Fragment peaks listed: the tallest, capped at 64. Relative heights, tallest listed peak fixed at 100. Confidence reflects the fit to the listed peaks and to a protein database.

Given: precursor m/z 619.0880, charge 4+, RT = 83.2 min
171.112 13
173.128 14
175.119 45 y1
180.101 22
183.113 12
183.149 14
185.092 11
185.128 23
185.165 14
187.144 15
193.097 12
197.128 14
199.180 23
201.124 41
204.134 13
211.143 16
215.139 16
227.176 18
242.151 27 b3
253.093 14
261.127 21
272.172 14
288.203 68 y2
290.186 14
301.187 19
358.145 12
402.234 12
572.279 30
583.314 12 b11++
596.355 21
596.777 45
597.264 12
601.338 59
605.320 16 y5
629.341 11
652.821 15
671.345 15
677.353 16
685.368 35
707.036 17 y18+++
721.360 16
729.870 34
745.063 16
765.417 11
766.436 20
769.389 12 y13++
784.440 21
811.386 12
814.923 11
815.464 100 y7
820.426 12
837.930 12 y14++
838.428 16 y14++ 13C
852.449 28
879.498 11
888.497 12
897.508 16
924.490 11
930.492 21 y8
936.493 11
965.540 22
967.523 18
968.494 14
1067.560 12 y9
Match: AGLLALM[Oxidation]LHQTIQHDPLTTDLR (firm)
Modifications: oxidation on M7 | Calculated mass: 2472.3159 Da | Mass error: +2.8 ppm | Share of listed intensity explained: 27% | Bonds covered: 11 of 21 | Protein match: CXXC-type zinc finger protein 1 (CXXC1, Q9P0U4) | Position in protein: 630-651 | Species: Homo sapiens | Stretches of unproven order: A1-L3, A5-L8, Q10-T11, I12-Q13, P16-L17, T18-D20

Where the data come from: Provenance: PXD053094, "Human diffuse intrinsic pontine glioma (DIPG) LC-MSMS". Species of origin: Homo sapiens. The digestion used trypsin. Note that the data were acquired on Q Exactive HF with HCD fragmentation.